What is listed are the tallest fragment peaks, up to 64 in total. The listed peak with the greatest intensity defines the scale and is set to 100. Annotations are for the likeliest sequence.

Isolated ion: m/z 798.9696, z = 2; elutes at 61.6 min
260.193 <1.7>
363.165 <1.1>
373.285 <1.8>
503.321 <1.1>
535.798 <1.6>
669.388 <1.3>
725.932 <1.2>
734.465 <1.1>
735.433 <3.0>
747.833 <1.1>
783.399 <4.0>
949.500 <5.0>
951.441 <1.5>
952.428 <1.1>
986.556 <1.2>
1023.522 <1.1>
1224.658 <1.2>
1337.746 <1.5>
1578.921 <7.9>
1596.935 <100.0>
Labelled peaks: 260.193 [y2 +LK], 373.285 [y3 +I], 783.399 [b7], 1224.658 [b11], 1337.746 [b12 +I], 669.388 [b12^2], 725.932 [y13-NH3^2], 949.500 [b9-H2O], 1596.935 [precursor]
Peptide matches: {"ETPARLDAIKEILK": "60%"}
Neutral mass: 1595.925 Da

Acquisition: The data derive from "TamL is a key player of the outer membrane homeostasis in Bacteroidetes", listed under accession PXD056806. Taxon: Flavobacterium johnsoniae. Proteolysis was carried out with trypsin. Note that the instrument was timsTOF Pro.